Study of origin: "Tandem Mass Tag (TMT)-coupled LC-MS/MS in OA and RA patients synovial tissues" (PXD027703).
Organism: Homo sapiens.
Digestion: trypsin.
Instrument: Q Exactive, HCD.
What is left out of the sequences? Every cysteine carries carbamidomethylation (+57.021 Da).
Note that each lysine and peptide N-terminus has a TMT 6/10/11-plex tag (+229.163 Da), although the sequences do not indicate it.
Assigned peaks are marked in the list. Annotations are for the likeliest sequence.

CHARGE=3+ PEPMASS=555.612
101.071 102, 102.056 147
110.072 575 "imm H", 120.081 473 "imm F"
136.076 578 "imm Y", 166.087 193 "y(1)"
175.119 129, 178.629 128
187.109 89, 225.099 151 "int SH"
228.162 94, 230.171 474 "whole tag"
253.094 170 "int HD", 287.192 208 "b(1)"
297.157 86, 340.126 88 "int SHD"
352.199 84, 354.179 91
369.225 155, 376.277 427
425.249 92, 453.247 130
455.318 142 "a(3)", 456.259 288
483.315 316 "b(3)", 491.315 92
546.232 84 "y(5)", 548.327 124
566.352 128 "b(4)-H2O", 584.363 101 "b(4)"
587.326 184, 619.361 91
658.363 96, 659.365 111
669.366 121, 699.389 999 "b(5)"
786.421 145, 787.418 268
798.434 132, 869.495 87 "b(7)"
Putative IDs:
1. GPVTDVAYSHDGAF, confident
PTMs: only the fixed ones
Formula: C72[13C]4H110N17[15N]O24
Theoretical neutral mass: 1663.8045 Da
Intensity explained: 58%
Cleavages seen: 7 of 13
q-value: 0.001
Species: Homo sapiens
Measured neutral mass: 1663.814 Da
Termini: one end was not made by the enzyme